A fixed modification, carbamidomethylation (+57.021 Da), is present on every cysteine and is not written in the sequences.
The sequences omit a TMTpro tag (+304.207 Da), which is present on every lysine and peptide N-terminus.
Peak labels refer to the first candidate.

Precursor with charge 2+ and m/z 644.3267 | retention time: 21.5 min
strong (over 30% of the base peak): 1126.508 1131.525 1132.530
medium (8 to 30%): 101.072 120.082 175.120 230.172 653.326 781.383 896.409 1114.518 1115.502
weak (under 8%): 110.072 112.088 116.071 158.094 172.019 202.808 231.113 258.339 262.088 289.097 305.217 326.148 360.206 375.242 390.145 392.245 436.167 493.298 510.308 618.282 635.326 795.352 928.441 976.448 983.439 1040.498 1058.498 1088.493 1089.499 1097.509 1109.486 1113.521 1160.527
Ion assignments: 175.120 [y1 +R], 360.206 [y3 +QG], 635.326 [y5 +QF], 795.352 [y6 +C], 896.409 [y7 +T], 392.245 [b1 +S], 493.298 [b2 +T], 653.326 [b3 +C], 781.383 [b4 +Q], 928.441 [b5 +F], 1113.521 [b7 +QG], 158.094 [y1-NH3], 390.145 [internal TCQ], 436.167 [internal CQF], 101.072 [imm(Q)], 112.088 [imm(R-NH3)], 120.082 [imm(F)], 305.217 [cleaved tag]
Likeliest peptide: STCQFQGR
Conf.: confident, 99%
Modified residues: only the fixed ones
Share of listed intensity explained: 31%
Backbone bonds with an ion: 6 of 7
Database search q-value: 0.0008
Protein: Protein kinase C-binding protein NELL2 (Nell2, Q61220)
Residues: 335-342
Organism: Mus musculus

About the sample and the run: Origin (species): Mus musculus. The sample: material: medial prefrontal cortex. Proteins were digested with trypsin. Acquisition instrument: Orbitrap Fusion Lumos.